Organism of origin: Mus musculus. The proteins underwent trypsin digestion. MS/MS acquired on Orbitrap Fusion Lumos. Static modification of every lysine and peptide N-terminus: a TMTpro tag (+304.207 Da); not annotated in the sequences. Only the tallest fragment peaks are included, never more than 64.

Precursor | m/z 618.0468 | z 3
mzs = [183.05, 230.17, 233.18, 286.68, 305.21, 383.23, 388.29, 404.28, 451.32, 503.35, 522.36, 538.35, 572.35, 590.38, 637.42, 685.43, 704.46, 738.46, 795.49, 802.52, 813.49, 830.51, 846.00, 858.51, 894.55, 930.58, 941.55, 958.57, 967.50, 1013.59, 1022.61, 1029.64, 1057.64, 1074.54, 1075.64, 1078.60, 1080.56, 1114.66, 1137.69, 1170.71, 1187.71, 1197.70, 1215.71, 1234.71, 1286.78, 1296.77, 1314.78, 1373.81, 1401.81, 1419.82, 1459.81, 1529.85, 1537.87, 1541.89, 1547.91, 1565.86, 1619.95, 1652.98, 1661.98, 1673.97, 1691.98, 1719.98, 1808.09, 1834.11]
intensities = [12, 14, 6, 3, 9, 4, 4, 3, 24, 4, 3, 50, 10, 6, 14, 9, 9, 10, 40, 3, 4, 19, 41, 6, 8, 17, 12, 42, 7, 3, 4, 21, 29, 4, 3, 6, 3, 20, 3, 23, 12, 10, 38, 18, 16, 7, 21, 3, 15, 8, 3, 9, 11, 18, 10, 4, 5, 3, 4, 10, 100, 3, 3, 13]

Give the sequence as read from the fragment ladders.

A neutral mass of 1851.119 Da follows from the precursor at m/z 618.0468 with charge 3+.

The y-ion series, read from the C-terminus, with a start of 19.018 (water plus a proton):
y1 451.32: +432.30 = K(+304.21)
y2 538.35: +87.03 = S
y3 637.42: +99.07 = V
y4 738.46: +101.04 = T
y5 795.49: +57.03 = G
y6 894.55: +99.06 = V
y7 1022.61: +128.06 = Q
From the final y ion to the whole peptide (MH+): 829.52 = an unresolved gap

b ladder as read from the N-terminus, with a proton (1.007) as the base:
b? 830.51: +829.50 = an unresolved gap
b? 958.57: +128.06 = Q
b? 1057.64: +99.07 = V
b? 1114.66: +57.02 = G
b? 1215.71: +101.05 = T
b? 1314.78: +99.07 = V
b? 1401.81: +87.03 = S
Interval from the last b ion to the full peptide (MH+ less H2O): 432.31 = K(+304.21)

So far the sequence reads <gap 829.50>QVGTVSK, with masses in place of the unread parts.

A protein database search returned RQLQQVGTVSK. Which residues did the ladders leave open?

829.50 = (tmtpro)-RQLQ (calculated 829.509)
The whole peptide comes to 1851.119 Da, against 1851.119 measured.

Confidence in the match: very strong, 99%
Identified fragments: 286.68 = b2-NH3^2; 305.21 = intact tag; 451.32 = y1; 538.35 = y2; 572.35 = b2-NH3; 637.42 = y3; 685.43 = b3-NH3; 738.46 = y4; 795.49 = y5; 802.52 = a4; 813.49 = b4-NH3; 830.51 = b4; 894.55 = y6; 930.58 = a5; 941.55 = b5-NH3; 958.57 = b5; 1022.61 = y7; 1029.64 = a6; 1057.64 = b6; 1114.66 = b7; 1187.71 = a8; 1197.70 = b8-H2O; 1215.71 = b8; 1286.78 = a9; 1296.77 = b9-H2O; 1314.78 = b9; 1373.81 = y10-H2O; 1401.81 = b10